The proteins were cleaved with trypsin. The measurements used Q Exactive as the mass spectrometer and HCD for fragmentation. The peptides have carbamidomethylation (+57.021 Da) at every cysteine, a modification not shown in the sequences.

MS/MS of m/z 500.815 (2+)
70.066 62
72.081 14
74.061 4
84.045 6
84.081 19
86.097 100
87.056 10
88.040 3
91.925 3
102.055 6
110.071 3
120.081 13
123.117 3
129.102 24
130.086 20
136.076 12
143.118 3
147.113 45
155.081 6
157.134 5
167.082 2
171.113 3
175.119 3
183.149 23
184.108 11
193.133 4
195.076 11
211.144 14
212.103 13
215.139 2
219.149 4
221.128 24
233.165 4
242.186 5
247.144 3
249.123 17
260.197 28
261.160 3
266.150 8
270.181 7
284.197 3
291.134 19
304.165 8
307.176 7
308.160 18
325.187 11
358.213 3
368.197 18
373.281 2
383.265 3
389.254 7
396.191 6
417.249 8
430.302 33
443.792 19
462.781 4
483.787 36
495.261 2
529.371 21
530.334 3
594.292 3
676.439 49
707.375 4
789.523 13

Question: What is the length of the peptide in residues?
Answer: 9 residues in total.

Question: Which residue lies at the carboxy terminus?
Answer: K, lysine.

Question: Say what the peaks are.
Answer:
mz,ion
147.11,y1 +K
260.20,y2 +L
373.28,y3 +I
430.30,y4 +G
529.37,y5 +V
676.44,y6 +F
789.52,y7 +L
443.79,y8^2 +P
212.10,b2 +NP
325.19,b3 +L
129.10,y1-18
130.09,y1-17
242.19,y2-18
195.08,b2-17
307.18,b3-18
308.16,b3-17
87.06,a1
184.11,a2
143.12,int. GI-28
171.11,int. GI
183.15,int. PL-28
211.14,int. PL
219.15,int. FV-28
233.17,int. LF-28
247.14,int. FV
261.16,int. LF
270.18,int. VGI
284.20,int. GIL
304.17,int. FVG
358.21,int. PLF
383.27,int. VGIL
417.25,int. LFVG
70.07,imm(P)
72.08,imm(V)
84.08,imm(K-17)
86.10,imm(L/I)
120.08,imm(F)

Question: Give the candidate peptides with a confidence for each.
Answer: NPLFVGILK (99%)

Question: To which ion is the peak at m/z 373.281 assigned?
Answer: m/z: 373.281 | Ion: y3 | Description: the last 3 residues (ILK), charge 1+

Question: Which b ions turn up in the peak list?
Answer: b2 and b3.